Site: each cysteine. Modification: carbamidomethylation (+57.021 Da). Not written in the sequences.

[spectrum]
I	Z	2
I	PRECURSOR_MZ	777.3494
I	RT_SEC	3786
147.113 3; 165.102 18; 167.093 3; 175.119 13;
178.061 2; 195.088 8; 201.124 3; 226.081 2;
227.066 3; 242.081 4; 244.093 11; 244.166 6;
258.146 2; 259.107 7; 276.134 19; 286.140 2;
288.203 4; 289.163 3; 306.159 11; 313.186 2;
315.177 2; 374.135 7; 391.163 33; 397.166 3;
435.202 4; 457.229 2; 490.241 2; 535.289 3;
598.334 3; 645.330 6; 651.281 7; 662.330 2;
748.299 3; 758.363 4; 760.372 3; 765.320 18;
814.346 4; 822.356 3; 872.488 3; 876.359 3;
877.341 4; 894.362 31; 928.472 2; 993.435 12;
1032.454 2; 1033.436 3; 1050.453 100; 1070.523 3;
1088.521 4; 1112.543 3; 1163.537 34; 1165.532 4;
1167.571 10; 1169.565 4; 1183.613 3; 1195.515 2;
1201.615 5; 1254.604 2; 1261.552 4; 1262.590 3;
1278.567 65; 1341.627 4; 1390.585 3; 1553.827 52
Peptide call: FQDIGVENSEEMR (firm)
Elemental formula: C64H100N18O25S
Calculated mass: 1552.6828 Da
Error: +0.9 ppm
Cleavages seen: 10 of 12
From protein: Fructose-bisphosphate aldolase (g.28722, A0A1B6FL84)
Location: 45-57
Measured neutral mass: 1552.684 Da
Order not shown by the fragments: F1-Q2, S9-E10
Ion assignments:
y1: 175.119
internal QD: 244.093
b2-17: 259.107
b2: 276.134
internal DIG: 286.140
y2: 306.159
b3-17: 374.135
b3: 391.163
y3: 435.202
y5: 651.281
y6-17: 748.299
y6: 765.320
y7-18: 876.359
y7-17: 877.341
y7: 894.362
y8: 993.435
y9: 1050.453
y10: 1163.537
y11: 1278.567

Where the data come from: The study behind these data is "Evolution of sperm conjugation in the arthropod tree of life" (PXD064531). Experimental condition: organism: Cuerna striata; material: spermatostyles (pooled from several males); extract: SDS-PAGE gel slice, in-gel tryptic digest; fraction: gel slice 2. The peptides result from digestion with trypsin. The instrument used was Orbitrap Fusion Lumos.